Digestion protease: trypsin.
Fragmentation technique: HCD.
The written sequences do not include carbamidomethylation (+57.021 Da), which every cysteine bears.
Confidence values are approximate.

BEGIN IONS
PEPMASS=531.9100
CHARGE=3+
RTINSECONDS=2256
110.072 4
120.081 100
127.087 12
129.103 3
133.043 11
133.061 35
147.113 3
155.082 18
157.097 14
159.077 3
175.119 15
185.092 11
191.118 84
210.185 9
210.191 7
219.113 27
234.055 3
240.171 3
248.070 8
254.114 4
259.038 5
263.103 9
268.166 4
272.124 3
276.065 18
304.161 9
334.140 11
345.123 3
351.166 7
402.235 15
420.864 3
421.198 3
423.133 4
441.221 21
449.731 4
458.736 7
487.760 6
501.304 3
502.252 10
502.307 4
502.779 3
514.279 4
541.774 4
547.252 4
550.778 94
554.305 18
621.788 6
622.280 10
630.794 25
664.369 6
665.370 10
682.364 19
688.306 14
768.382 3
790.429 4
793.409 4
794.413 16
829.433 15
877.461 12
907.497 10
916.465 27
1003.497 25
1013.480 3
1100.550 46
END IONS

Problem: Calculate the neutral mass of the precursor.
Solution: 1592.708 Da, found by subtracting 1.00728 from the m/z and multiplying the difference by 3.

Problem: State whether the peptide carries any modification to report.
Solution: Nope.

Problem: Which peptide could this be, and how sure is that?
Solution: AFDCPSSFQIHER
Confidence: 0.99

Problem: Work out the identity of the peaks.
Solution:
110.072: Imm-H
120.081: Imm-F
133.043: Imm-C(cam)
157.097: internal-PS-CO
175.119: y1
185.092: internal-PS
191.118: a2
219.113: b2
248.070: internal-DC-CO
254.114: internal-PSS-H2O
263.103: internal-FD
272.124: internal-PSS
276.065: internal-DC
304.161: y2
334.140: b3
345.123: internal-CPS
420.864: y10+++
421.198: y10+++ M+1
423.133: internal-FDC
441.221: y3
449.731: y7-H2O++
458.736: y7++
502.252: y8++
541.774: y9-H2O++
547.252: internal-PSSFQ
550.778: y9++
554.305: y4
621.788: y10-H2O++
622.280: y10-NH3++
630.794: y10++
682.364: y5
688.306: y11++
829.433: y6
916.465: y7
1003.497: y8
1100.550: y9